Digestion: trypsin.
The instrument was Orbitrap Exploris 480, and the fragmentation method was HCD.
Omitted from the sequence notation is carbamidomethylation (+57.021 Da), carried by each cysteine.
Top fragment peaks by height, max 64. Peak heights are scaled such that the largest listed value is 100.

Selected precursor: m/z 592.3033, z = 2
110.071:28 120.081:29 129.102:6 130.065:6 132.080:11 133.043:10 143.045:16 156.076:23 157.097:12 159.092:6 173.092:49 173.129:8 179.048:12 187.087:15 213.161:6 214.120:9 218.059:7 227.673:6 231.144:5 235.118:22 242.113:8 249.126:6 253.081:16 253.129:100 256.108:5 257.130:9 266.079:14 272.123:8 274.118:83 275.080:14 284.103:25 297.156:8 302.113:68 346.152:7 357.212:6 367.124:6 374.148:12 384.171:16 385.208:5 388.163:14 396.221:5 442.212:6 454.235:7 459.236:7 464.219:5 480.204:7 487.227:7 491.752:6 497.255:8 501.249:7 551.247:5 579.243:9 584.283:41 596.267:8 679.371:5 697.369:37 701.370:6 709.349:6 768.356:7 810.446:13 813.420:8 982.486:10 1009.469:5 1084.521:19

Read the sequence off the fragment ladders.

Precursor neutral mass is 1182.592 Da (m/z 592.3033, charge state 2+).

y ladder from the C-terminus, baseline water + proton = 19.018:
y1 156.076: +137.058 = H
y2 253.129: +97.053 = P
y3 384.171: +131.042 = M
y4 497.255: +113.084 = L/I
y5 584.283: +87.028 = S
y6 697.369: +113.086 = L/I
y7 810.446: +113.077 = L/I
y(n) 1084.521: +274.075 = perhaps C(+57.02) + N (order unknown)
Spacing between the final y ion and MH+: 99.08 = V

With a proton (1.007) as the starting point, the b ladder from the N-terminus reads:
b(n) 157.097: +156.090 = perhaps R, or G + V (order unknown)
b(n) 214.120: +57.023 = G
b(n) 374.148: +160.028 = C(+57.02)
b(n) 487.227: +113.079 = L/I

From b 157.097, y 1084.521 and the neutral mass: 57.01 = G

It matches VGGCLLSLMPH, which is 1182.589 Da by calculation. Note that the steps do not separate L from I.

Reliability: 99%
Interpreted peaks: imm(H) at 110.071, a2 at 129.102, imm(C(cam)) at 133.043, y1 at 156.076, b2 at 157.097, b3 at 214.120, y2-H2O at 235.118, y2 at 253.129, int(GGC) at 275.080, a4 at 346.152, b4 at 374.148, y3 at 384.171, int(GGCL) at 388.163, a5 at 459.236, b5 at 487.227, y4 at 497.255, y5 at 584.283, y6-H2O at 679.371, y6 at 697.369, y7 at 810.446, y10 at 1084.521